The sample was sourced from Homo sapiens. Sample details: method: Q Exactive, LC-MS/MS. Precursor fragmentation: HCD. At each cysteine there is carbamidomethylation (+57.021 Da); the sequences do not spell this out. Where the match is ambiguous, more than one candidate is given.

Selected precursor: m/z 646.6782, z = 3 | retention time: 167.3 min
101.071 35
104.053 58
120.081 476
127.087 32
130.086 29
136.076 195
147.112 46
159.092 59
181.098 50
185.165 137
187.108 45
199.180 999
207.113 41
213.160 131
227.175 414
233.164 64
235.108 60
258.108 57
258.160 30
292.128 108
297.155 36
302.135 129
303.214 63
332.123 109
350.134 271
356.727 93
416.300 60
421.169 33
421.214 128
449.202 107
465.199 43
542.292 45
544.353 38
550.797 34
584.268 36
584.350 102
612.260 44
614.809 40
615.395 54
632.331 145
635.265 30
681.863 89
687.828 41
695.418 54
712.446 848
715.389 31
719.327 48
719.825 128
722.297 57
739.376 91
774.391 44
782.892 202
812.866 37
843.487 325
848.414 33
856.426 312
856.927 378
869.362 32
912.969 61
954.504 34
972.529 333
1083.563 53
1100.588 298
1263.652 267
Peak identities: 147.112 y1 +K, 303.214 y2 +R, 416.300 y3 +L, 544.353 y4 +Q, 615.395 y5 +A, 712.446 y6 +P, 356.727 y6(2+), 843.487 y7 +M, 972.529 y8 +E, 1100.588 y9 +Q, 550.797 y9(2+), 1263.652 y10 +Y, 632.331 y10(2+), 681.863 y11(2+) +V, 739.376 y12(2+) +D, 782.892 y13(2+) +S, 856.426 y14(2+) +F, 912.969 y15(2+) +L, 227.175 b2 +LL, 130.086 y1-17, 695.418 y6-17, 1083.563 y9-17, 199.180 a2, 207.113 internal FS-28, 235.108 internal FS, 258.108 internal QE, 292.128 internal YQ, 297.155 internal PAQ, 302.135 internal SDV, 332.123 internal FSD-18, 350.134 internal FSD, 421.169 internal YQE, 449.202 internal FSDV, 465.199 internal SDVY, 101.071 Imm-Q, 104.053 Imm-M, 120.081 Imm-F, 136.076 Imm-Y, 856.927 y14(2+) isotope
Likeliest peptide: LLFSDVYQEMPAQLRK - secure, 99%
Molecular formula: C88H140N22O25S | Monoisotopic mass: 1937.0081 Da | Explained intensity: 83% | Source protein: 2-oxoisovalerate dehydrogenase subunit alpha, mitochondrial (BCKDHA, P12694) | Organism: Homo sapiens